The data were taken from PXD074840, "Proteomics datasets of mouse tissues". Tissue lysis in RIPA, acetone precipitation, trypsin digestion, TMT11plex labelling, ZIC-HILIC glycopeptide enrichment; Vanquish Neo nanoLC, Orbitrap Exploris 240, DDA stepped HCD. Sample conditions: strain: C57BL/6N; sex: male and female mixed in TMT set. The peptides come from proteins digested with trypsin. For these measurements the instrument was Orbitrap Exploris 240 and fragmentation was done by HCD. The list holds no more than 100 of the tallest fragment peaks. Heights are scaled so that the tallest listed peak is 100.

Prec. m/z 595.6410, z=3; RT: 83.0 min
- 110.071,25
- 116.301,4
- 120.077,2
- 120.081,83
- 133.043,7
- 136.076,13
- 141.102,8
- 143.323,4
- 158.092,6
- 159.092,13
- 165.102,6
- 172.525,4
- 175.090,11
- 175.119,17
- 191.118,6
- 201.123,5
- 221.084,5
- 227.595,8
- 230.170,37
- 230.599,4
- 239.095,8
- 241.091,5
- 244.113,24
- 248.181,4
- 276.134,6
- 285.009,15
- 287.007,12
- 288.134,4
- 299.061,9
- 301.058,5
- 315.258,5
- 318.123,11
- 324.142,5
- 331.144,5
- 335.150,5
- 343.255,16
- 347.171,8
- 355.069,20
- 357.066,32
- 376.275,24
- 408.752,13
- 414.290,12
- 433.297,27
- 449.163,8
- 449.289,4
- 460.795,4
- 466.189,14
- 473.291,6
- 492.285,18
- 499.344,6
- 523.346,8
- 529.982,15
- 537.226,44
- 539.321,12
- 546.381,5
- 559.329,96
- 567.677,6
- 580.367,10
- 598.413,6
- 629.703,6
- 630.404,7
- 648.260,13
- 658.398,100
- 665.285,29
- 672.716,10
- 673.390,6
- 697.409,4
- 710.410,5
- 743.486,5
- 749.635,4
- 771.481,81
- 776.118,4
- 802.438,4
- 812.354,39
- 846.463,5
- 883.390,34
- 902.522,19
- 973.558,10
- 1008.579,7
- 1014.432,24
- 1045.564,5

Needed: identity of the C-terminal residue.
R, that is, arginine.

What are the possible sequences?
[TMT6plex]-ITDVIMAFQAMC[Carbamidomethyl]R
Chance of being right: 0.99
Competing matches: n/a

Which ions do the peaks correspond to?
120.081 imm(F); 133.043 imm(C(cam)); 158.092 y1-NH3; 175.119 y1; 230.170 intact tag; 276.134 FQ internal; 315.258 a1; 318.123 y2-NH3; 331.144 QAM internal; 335.150 y2; 343.255 b1; 347.171 AFQ internal; 449.163 y3-NH3; 466.189 y3; 537.226 y4; 559.329 b3; 630.404 a4; 648.260 y5-NH3; 658.398 b4; 665.285 y5; 743.486 a5; 771.481 b5; 812.354 y6; 883.390 y7; 902.522 b6; 973.558 b7; 1014.432 y8

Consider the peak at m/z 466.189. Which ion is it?
What appears at m/z 466.189 is y3, namely the last 3 residues (MCR), charge 1+.

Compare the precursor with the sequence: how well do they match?
The theoretical value, m/z 595.6401, yields a relative error of +1.4 ppm.

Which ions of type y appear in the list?
y1, y2, y3, y4, y5, y6, y7 and y8.